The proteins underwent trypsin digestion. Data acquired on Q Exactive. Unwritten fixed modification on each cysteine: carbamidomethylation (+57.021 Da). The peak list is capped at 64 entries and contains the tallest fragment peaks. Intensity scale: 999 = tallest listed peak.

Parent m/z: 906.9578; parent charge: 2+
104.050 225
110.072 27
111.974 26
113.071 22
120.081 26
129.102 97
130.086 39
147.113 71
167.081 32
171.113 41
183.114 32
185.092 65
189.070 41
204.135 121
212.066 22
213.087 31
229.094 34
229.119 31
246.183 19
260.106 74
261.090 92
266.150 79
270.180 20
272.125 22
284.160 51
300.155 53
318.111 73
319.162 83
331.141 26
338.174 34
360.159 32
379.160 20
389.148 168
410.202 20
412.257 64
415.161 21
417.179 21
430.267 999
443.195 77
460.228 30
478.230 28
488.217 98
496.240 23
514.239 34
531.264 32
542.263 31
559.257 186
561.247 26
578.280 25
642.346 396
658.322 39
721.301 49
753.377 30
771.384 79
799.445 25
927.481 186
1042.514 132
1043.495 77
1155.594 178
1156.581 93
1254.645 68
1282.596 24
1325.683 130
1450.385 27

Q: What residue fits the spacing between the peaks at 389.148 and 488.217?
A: The residue mass of valine (V) is 99.068, which matches the gap of 99.069.

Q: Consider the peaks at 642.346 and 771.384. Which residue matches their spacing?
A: Here the gap is 129.038, a match for glutamate (E) with its residue mass of 129.043.

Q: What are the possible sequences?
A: AGMEVAVIDGVEPDPSVK (99%)

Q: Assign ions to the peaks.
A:
y1	147.113
y2	246.183
y4	430.267
y6	642.346
y7	771.384
y9	927.481
y11	1155.594
y12	1254.645
y13	1325.683
b3	260.106
b4	389.148
b5	488.217
b6	559.257
b7	658.322
b11	1042.514
y1-H2O	129.102
y1-NH3	130.086
y4-H2O	412.257
y7-H2O	753.377
int. PS-H2O	167.081
int. VA	171.113
int. PS	185.092
int. GM	189.070
int. PD	213.087
int. EV	229.119
int. ME	261.090
int. PSV-H2O	266.150
int. VAV	270.180
int. DGV	272.125
int. PSV	284.160
int. EVA	300.155
int. GME	318.111
int. MEV	360.159
int. GMEV	417.179
int. PDPSV	496.240
immonium M	104.050

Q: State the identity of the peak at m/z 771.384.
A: The identity of the m/z 771.384 peak is y7: the last 7 residues (EPDPSVK), charge 1+.